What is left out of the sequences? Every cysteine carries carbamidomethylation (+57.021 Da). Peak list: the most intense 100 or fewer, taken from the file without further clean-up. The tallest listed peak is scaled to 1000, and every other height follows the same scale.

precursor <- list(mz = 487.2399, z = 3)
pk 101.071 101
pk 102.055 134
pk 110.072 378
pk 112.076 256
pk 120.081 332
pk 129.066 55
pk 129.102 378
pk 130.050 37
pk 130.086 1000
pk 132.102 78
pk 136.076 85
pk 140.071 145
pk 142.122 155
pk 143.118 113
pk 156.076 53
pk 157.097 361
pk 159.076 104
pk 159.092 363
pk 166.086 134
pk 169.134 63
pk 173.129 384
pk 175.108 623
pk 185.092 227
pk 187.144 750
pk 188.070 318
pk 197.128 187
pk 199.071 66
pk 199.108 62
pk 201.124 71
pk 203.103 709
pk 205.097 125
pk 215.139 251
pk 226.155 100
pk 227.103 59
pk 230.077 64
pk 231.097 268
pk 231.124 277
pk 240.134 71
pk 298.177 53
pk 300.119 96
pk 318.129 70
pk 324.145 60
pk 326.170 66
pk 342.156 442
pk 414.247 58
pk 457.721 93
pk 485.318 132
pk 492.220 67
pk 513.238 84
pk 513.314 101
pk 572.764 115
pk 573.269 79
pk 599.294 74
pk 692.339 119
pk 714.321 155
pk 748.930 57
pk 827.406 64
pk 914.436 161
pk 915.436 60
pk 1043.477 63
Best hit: TTITESLDEKHW
Probability: 0.99
Competing matches: n/a
Formula: C64H98N16O23
Theoretical neutral mass: 1458.6991 Da
Precursor error: -0.8 ppm
Bond coverage: 9 of 11
From protein: GON domain-containing protein (A0A1I8G1P9)
Position in protein: 2482-2493
Assignments:
102.055: imm. E
110.072: imm. H
159.092: imm. W
175.108: a2
185.092: b2-H2O
203.103: b2
205.097: y1
298.177: b3-H2O
300.119: int(TES-H2O)
318.129: int(TES)
324.145: y2-H2O
342.156: y2
457.721: y7^2
513.238: y8-H2O^2
572.764: y9^2
573.269: y9^2 M+1
599.294: y4
714.321: y5
827.406: y6
914.436: y7
915.436: y7 M+1
1043.477: y8

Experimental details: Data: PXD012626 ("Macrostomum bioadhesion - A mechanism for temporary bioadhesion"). Material from Macrostomum lignano was analysed. Experimental condition: strain: DV1; material: adhesive footprints. The proteins were cleaved with chymotrypsin. The measurements used Q Exactive as the mass spectrometer and HCD for fragmentation.